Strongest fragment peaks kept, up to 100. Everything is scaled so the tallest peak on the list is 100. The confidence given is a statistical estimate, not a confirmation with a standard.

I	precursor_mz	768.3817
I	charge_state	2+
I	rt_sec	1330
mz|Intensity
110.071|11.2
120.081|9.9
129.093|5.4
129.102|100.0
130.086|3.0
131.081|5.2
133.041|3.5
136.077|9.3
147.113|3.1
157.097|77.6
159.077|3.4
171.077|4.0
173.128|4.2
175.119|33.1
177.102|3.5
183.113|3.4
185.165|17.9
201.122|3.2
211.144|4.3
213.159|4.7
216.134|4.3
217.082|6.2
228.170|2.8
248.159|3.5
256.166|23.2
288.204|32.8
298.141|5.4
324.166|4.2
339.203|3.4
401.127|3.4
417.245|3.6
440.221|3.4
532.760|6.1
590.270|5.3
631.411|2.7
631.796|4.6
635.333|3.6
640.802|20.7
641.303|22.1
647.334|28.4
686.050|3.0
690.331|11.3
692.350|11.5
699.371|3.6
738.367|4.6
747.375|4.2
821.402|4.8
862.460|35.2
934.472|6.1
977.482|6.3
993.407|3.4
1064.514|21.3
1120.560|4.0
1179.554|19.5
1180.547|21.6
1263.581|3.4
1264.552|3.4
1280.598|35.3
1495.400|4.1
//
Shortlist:
* [Carbamyl]-IVTDSDSKTEELR (confidence 99%)
PTMs: carbamylation on the N-terminus; Precursor error: +0.9 ppm; Explained intensity: 76%; Protein match: STE20-like serine/threonine-protein kinase (SLK, Q9H2G2); Location: 812-824; Observed mass: 1534.749 Da; Residues whose order the peaks leave open: S7-K8, T9-E10
Explained peaks:
129.102: a1
157.097: b1
1280.598: y11
862.460: y7
175.119: y1
288.204: y2
647.334: y5
256.166: b2
641.303: y11(2+) 13C
1180.547: y10 13C
1064.514: y9
640.802: y11(2+)
1179.554: y10
690.331: y12(2+)
977.482: y8
217.082: int TD
532.760: y9(2+)
590.270: y10(2+)
631.796: y11-H2O(2+)
216.134: int SK
173.128: int VT-CO
417.245: y3
339.203: b3-H2O
1263.581: y11-NH3
183.113: int VT-H2O
201.122: int VT
228.170: a2

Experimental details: The sample under study is from Homo sapiens. Sample conditions: material: lung tissue; clinical group: lung squamous cell carcinoma tumor; method: label-free LC-MS/MS, Q Exactive, basic reversed-phase fractionation; fraction: bRPLC fraction 09. The proteins underwent trypsin digestion. Dissociation method: HCD.